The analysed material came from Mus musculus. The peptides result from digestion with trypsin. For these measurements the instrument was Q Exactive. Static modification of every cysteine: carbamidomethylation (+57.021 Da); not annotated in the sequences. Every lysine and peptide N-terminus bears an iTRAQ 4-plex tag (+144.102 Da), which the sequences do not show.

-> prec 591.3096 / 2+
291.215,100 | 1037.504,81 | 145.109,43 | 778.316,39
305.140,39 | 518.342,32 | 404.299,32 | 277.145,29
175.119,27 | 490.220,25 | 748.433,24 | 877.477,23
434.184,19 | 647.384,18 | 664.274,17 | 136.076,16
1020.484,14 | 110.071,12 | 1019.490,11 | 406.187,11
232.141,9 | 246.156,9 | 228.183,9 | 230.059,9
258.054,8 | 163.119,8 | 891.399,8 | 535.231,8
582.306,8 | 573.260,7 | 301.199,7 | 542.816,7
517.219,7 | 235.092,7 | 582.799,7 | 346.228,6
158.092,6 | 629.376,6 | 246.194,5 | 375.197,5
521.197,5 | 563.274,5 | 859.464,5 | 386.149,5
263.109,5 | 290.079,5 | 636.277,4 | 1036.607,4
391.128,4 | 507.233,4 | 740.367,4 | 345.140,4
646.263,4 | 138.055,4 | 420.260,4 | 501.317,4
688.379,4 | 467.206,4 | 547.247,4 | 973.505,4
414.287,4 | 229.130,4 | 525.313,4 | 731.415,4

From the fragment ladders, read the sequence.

The precursor ion (m/z 591.3096, charge 2+) has a neutral mass of 1180.605 Da.

Take water plus a proton (19.018) as the start and read the y series from the C-terminus:
y1 291.215: +272.197 = K(+144.10)
y2 404.299: +113.084 = L/I
y3 518.342: +114.043 = N
y4 647.384: +129.042 = E
y5 748.433: +101.049 = T
y6 877.477: +129.044 = E
Last y ion to MH+: 304.13 = C(+57.02) with the terminal +144.10

Stepping through the b ions from the N-terminus, beginning from a proton (1.007):
b1 305.140: +304.133 = C(+57.02) with the terminal +144.10
b2 434.184: +129.044 = E
b3 535.231: +101.047 = T
b4 664.274: +129.043 = E
b5 778.316: +114.042 = N
b6 891.399: +113.083 = L/I
From the last b ion to the whole peptide (MH+ - H2O): 272.20 = K(+144.10)

The peptide matched here is CETENIK; its mass is calculated as 1180.600 Da. These steps cannot tell L from I.

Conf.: 99%
Ion assignments:
mz,ion
145.109,tag ion
277.145,a1
291.215,y1
305.140,b1
345.140,internal-TEN
404.299,y2
406.187,a2
434.184,b2
501.317,y3-NH3
507.233,a3
517.219,b3-H2O
518.342,y3
535.231,b3
582.306,precursor-H2O++
582.799,precursor-NH3++
629.376,y4-H2O
636.277,a4
646.263,b4-H2O
647.384,y4
664.274,b4
748.433,y5
778.316,b5
859.464,y6-H2O
877.477,y6
891.399,b6